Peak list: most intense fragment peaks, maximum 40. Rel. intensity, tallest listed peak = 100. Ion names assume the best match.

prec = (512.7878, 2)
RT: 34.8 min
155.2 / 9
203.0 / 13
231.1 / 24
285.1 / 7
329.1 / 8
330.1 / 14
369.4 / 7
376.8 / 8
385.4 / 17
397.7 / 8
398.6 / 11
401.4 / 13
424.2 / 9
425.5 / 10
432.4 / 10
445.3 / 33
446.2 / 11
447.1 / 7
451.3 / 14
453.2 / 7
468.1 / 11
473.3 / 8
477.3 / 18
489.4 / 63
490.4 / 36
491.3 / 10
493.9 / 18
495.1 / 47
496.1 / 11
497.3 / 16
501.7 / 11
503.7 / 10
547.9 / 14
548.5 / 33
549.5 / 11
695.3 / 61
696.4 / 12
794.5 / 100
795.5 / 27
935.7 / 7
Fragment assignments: 794.5 (y6), 695.3 (y5), 548.5 (y4), 795.5 (y6 iso1), 231.1 (b2), 477.3 (b4), 385.4 (y3), 330.1 (b3), 203.0 (a2), 696.4 (y5 iso1), 549.5 (y4 iso1), 503.7 (precursor-18^2), 397.7 (y6^2)
Rank 1: VMVFYPLR
Assignment confidence: 0.98
Other candidates: none found
Mods: none | Intensity explained: 46% | Backbone bonds with an ion: 4 of 7 | Source protein: Threonine synthase, putative (Tb07.26A24.1130, Q57X55) | Location: 305-312 | Protein's organism: Trypanosoma brucei | Precursor neutral mass: 1023.561 Da | Order not shown by the fragments: V1-M2, P6-R8

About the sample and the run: The sample comes from Trypanosoma brucei. The study examines whether the Trypanosoma brucei zinc-finger protein UMSBP2 acts as a chromatin remodeler. Proteins binding UMSBP2 were captured from cell lysate on an affinity column carrying UMSBP2, eluted with high salt, separated by SDS-PAGE, and gel bands were identified by LC-MS/MS. Sample details: material: cell lysate; treatment: affinity pull-down with TbUMSBP2 bait; extract: high-salt eluate, SDS-PAGE gel band, tryptic digest. Enzymatic digestion was performed using trypsin. Acquisition: CID on LTQ Orbitrap. Fragment masses are of low resolution, good to about 0.5 m/z.